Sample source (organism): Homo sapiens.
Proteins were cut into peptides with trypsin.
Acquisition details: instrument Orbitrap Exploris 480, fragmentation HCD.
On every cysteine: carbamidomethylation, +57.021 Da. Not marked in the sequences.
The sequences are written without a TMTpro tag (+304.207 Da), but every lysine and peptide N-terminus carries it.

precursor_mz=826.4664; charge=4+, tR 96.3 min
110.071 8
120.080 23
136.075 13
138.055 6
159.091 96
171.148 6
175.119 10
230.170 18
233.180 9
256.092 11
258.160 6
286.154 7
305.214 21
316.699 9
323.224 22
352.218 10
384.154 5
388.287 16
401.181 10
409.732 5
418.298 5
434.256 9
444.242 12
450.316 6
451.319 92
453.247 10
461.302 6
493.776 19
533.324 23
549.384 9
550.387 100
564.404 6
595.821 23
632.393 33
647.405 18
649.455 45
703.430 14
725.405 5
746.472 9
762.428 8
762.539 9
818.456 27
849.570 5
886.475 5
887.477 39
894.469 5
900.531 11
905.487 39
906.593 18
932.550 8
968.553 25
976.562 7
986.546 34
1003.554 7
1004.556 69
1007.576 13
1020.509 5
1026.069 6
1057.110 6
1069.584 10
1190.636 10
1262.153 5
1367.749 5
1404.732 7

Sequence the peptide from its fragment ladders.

The precursor's neutral mass is 3301.836 Da, given m/z 826.4664 and charge 4+.

y-ion series, C-terminus onward, starting at 19.018 (water plus a proton):
y1 451.319: +432.301 = K(+304.21)
y2 550.387: +99.068 = V
y3 649.455: +99.068 = V
y4 762.539: +113.084 = L/I
y5 849.570: +87.031 = S
y6 906.593: +57.023 = G
y 1367.749: +461.156 = residues left unassigned
Last y ion to whole peptide (MH+): 1935.09 = residues left unassigned

b series read N-terminus first; origin at a proton (1.007):
b1 434.256: +433.249 = E with the terminal +304.21
b2 533.324: +99.068 = V
b3 632.393: +99.069 = V
b4 703.430: +71.037 = A
b5 818.456: +115.026 = D
b6 905.487: +87.031 = S
b7 1004.556: +99.069 = V
b8 1190.636: +186.080 = W
b10 1404.732: +214.096 = a gap that could be D + V

From b 1404.732, y 1367.749 and the neutral mass: 531.37 = a gap that could be K(+304.21) + V

Together the steps give EVVADSVW[214.096][531.37][461.156]GSLVVK, with each open stretch written as its mass. I and L are not distinguished.

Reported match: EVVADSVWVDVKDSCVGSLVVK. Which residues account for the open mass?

214.096: VD, 214.095 by calculation
531.37: VK[TMTpro], 531.371 by calculation
461.156: DSC[Carbamidomethyl]V, 461.158 by calculation
The peptide's calculated mass is 3301.841 Da.

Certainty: 99%
Peaks accounted for: W immonium at 159.091; internal VW-28 at 258.160; internal VW at 286.154; whole tag at 305.214; internal WVD at 401.181; b1 at 434.256; y1 at 451.319; b2 at 533.324; y2 at 550.387; b3 at 632.393; internal DVK at 647.405; y3 at 649.455; b4 at 703.430; internal VDVK at 746.472; internal DVKD at 762.428; y4 at 762.539; b5 at 818.456; y5 at 849.570; b6-18 at 887.477; y11(2+) at 900.531; b6 at 905.487; y6 at 906.593; b12(2+) at 968.553; a7 at 976.562; b7-18 at 986.546; b7 at 1004.556; y13(2+) at 1007.576; b13(2+) at 1026.069; y14(2+) at 1057.110; b14(2+) at 1069.584; b8 at 1190.636; b18-18(2+) at 1262.153; y10 at 1367.749; b10 at 1404.732